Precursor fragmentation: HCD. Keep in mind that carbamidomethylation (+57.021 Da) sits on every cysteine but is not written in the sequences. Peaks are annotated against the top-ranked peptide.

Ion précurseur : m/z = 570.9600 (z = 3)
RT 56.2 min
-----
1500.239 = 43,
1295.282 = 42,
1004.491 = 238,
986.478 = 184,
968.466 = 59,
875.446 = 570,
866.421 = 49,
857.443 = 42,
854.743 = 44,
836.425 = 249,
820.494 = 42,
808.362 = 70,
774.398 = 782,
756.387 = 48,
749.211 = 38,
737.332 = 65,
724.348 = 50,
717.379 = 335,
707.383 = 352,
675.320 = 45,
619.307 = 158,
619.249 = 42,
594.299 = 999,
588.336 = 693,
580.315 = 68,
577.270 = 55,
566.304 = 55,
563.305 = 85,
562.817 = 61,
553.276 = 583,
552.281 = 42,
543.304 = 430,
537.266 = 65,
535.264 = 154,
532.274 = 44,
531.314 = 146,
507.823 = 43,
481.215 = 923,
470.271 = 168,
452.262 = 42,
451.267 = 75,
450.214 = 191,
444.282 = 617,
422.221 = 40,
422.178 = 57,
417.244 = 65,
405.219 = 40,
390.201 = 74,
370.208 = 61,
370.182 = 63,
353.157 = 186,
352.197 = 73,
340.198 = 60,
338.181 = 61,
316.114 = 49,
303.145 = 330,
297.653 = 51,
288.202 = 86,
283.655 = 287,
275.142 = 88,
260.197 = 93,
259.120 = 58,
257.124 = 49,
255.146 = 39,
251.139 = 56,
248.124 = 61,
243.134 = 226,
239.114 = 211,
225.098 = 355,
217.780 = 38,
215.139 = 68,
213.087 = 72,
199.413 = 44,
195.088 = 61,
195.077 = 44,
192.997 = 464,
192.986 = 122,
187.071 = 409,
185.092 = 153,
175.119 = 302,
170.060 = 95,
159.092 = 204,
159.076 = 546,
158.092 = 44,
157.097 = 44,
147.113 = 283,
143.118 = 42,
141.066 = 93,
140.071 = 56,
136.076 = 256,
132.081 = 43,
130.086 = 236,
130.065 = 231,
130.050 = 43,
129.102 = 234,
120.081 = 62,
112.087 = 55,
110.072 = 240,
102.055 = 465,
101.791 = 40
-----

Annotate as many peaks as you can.
mz,ion
147.113,y1
260.197,y2
444.282,y4
531.314,y5
588.336,y6
717.379,y7
774.398,y8
875.446,y9
1004.491,y10
225.098,b2
353.157,b3
481.215,b4
594.299,b5
297.653,b5²⁺
707.383,b6
836.425,b7
129.102,y1-H2O
130.086,y1-NH3
756.387,y8-H2O
857.443,y9-H2O
986.478,y10-H2O
577.270,b5-NH3
566.304,a5
141.066,internal TG-H2O
157.097,internal SP-CO
159.076,internal TG
185.092,internal SP
187.071,internal GE
215.139,internal LE-CO
243.134,internal LE
257.124,internal QQ
370.208,internal QQI
102.055,immonium E
110.072,immonium H

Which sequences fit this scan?
SHQQILETGEGSPSLK - 99%

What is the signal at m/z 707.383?
The peak at m/z 707.383 comes from b6, that is, the first 6 residues (SHQQIL), charge 1+.